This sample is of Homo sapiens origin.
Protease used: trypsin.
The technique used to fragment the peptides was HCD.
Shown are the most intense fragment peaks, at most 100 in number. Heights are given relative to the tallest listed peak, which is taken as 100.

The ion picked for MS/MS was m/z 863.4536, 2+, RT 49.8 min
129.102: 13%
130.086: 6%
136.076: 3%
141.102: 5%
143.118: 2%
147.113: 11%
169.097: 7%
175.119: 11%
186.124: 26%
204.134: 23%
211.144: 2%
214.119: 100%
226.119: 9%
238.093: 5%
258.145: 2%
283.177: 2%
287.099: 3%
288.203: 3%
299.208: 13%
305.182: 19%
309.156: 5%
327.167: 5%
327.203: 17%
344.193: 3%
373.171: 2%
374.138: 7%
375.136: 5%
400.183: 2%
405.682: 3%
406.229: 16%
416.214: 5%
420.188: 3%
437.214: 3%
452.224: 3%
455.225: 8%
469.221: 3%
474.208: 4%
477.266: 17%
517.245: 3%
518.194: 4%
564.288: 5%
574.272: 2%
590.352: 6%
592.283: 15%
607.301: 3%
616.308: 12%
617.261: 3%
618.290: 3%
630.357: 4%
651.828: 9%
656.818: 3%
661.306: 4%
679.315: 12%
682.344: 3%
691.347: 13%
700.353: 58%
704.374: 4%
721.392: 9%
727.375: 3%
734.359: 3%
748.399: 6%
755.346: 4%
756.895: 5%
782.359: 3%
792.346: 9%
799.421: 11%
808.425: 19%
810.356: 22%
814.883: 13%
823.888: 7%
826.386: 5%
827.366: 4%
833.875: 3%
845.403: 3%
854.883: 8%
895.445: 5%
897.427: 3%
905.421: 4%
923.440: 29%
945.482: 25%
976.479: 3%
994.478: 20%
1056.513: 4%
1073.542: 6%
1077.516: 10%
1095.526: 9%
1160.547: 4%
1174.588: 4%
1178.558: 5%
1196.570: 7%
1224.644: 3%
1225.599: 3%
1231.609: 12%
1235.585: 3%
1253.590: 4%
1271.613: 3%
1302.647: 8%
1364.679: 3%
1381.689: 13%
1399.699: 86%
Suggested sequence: [Carbamyl]-GLIPAGTQHSMIATTGK
Estimated confidence: 99%
Mods: carbamylation on the N-terminus | Mass error: +2.7 ppm | Organism: Homo sapiens | Residues the ladder does not order: G1-L2
Fragment annotation: {"214.119": "b2", "1399.699": "y14", "700.353": "y14++", "186.124": "a2", "945.482": "y9", "204.134": "y2", "305.182": "y3", "808.425": "y8", "327.203": "b3", "477.266": "y5", "406.229": "y4", "592.283": "internal-PAGTQH", "691.347": "y14-H2O++", "299.208": "a3", "129.102": "y1-H2O", "1381.689": "y14-H2O", "1231.609": "y12", "616.308": "y12++", "147.113": "y1", "226.119": "internal-PAG", "651.828": "y13++", "721.392": "y7", "1302.647": "y13", "455.225": "internal-PAGTQ", "169.097": "internal-PA", "130.086": "y1-NH3", "590.352": "y6", "1073.542": "y10", "327.167": "internal-PAGT", "756.895": "y15++", "141.102": "internal-PA-CO", "1174.588": "y11", "1056.513": "y10-NH3", "607.301": "y12-H2O++", "469.221": "internal-HSMI", "211.144": "internal-IP"}